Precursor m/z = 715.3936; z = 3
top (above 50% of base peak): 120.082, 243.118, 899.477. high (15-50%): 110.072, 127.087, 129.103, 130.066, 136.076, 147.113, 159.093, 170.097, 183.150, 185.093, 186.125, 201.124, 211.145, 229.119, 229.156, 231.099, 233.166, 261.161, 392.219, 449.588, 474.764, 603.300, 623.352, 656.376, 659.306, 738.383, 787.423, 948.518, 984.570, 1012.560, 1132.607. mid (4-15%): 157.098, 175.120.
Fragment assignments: immonium F (120.082), immonium W (159.093), y1 (175.120), y8^2+ (474.764), y5 (623.352), b5 (656.376), y6 (738.383), b7 (899.477), y8 (948.518), a8 (984.570), b8 (1012.560), y10 (1132.607)
Peptide matches:
  [+57.0215]-RITEVWGIPSPIDTVFTR, 25%
  RITE[+57.0215]VWGIPSPIDTVFTR, 10%
  another sequence or form, 65%
Localization is not certain.
Observed mass: 2143.159 Da

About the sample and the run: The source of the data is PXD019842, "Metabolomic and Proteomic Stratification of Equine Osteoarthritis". The sample material stems from Equus caballus. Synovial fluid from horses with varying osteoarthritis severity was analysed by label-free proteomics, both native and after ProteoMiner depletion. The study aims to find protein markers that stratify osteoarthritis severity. Sample details: material: synovial fluid; extract: ProteoMiner depleted. The protease used was trypsin. Acquisition instrument: Q Exactive.